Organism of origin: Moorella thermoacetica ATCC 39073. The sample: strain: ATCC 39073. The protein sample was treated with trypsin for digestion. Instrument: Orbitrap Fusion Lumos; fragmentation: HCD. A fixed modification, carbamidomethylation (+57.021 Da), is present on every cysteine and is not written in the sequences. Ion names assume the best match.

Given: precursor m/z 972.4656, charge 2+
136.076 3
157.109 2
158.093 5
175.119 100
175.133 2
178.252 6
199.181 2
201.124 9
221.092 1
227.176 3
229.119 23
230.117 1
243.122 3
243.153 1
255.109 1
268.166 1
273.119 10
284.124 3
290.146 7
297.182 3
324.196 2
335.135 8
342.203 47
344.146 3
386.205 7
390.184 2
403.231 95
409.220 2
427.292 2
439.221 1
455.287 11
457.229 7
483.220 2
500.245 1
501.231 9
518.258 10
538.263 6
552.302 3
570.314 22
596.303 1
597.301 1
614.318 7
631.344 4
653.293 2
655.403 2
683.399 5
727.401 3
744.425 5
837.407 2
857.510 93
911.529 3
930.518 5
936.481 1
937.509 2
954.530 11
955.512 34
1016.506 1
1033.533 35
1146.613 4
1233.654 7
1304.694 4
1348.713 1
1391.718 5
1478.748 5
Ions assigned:
imm. Y: 136.076
y1-H2O: 157.109
y1-NH3: 158.093
y1: 175.119
b2: 221.092
PVA internal: 268.166
b3: 335.135
y3: 409.220
y4: 538.263
y5: 653.293
y7: 837.407
y8: 936.481
y9-NH3: 1016.506
y9: 1033.533
y10: 1146.613
y11: 1233.654
y12: 1304.694
y13: 1391.718
y14: 1478.748
Proposed peptides:
  YGNMSSASIPVALDEAYR (near certain, 99%)
Molecular formula: C84H130N22O29S
Theoretical neutral mass: 1942.9095 Da
Precursor error: +3.7 ppm
Explained intensity: 29%
Bond coverage: 14 of 17
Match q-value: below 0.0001
Observed mass: 1942.917 Da